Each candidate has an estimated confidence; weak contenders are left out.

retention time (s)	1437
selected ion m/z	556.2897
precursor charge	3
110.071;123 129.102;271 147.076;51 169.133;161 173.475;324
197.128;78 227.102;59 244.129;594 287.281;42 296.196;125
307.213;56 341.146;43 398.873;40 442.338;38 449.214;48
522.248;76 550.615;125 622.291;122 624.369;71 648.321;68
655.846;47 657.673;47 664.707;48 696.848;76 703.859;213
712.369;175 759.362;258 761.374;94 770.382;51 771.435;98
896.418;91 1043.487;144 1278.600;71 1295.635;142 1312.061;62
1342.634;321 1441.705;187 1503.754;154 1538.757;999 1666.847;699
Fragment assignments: y1 at 147.08, y2 at 244.13, y7 at 759.36, y8 at 896.42, y9 at 1043.49, y9(2+) at 522.25, y11(2+) at 622.29, y12 at 1342.63, y13 at 1441.71, y14 at 1538.76, b6 at 624.37, b7 at 771.44, b13(2+) at 712.37, y2-NH3 at 227.10, y3-NH3 at 341.15, y14-NH3(2+) at 761.37, b3-H2O at 307.21, b13-NH3(2+) at 703.86, b14-NH3 at 1503.75, parent-NH3(3+) at 550.62, parent at 1666.85, internal PV-CO at 169.13, internal PV at 197.13, internal PVV at 296.20, H immonium at 110.07
Ranking:
#1 KPVVAEFHGTKDNPQ - almost certain
PTMs: none
Formula: C74H115N21O23
Monoisotopic mass: 1665.8475 Da
Matched intensity: 79%
Backbone bonds with an ion: 9 of 14
Source protein: Serotransferrin (TF, Q29443)
Species: Bos taurus
Observed mass: 1665.847 Da
Order taken from the database: A5-E6, G9-N13

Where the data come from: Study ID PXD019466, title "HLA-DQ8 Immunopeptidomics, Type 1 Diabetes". Taxonomy: Homo sapiens. Data were acquired on peptides that had not been treated with a protease. The peptides were measured on Orbitrap Fusion.